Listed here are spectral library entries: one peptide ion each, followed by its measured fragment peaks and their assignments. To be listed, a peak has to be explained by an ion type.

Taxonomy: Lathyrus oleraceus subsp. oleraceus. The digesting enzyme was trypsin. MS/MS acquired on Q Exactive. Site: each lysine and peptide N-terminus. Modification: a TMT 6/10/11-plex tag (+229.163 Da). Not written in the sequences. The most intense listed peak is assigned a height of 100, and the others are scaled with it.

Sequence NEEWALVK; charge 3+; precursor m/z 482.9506
159.092 27 imm(W)
230.170 52 whole tag
316.218 2 a1
344.213 10 b1
359.248 2 y1-NH3
376.275 100 y1
445.261 9 a2
473.256 26 b2
475.344 40 y2
574.303 16 a3
588.428 15 y3
602.298 57 b3
659.464 4 y4
760.382 14 a4
788.377 26 b4
831.415 3 a5
859.414 15 b5
Probability correct: 99%